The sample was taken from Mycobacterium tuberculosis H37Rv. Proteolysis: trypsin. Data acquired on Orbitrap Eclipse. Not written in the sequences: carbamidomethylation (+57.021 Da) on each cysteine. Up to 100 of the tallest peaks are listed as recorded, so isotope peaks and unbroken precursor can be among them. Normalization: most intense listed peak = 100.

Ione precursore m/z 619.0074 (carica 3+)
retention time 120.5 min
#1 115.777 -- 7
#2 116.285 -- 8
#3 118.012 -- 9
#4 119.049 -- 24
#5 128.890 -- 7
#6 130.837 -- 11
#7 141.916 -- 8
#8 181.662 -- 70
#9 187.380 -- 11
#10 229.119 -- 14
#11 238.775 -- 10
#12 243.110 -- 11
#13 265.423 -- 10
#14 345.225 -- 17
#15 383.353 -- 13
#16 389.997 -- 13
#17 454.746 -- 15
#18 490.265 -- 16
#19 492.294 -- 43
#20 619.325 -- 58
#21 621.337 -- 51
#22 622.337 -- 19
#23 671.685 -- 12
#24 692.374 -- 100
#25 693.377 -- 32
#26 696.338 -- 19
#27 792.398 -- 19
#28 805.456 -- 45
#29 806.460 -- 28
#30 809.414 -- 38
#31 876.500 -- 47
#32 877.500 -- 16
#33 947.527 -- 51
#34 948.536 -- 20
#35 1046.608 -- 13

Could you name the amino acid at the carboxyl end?
Arginine [R].

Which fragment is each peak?
- 345.23: y3 +GIR
- 492.29: y4 +F
- 621.34: y5 +E
- 692.37: y6 +A
- 805.46: y7 +L
- 876.50: y8 +A
- 947.53: y9 +A
- 1046.61: y10 +V
- 229.12: b2 +ID
- 696.34: b7
- 809.41: b8 +L
- 792.40: b8-NH3
- 243.11: NQ internal
- 622.34: y5 M+1
- 693.38: y6 M+1
- 806.46: y7 M+1
- 877.50: y8 M+1
- 948.54: y9 M+1

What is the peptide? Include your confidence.
1. IDNQPGALVAALAEFGIR, 99%

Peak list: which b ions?
b2, b7 and b8.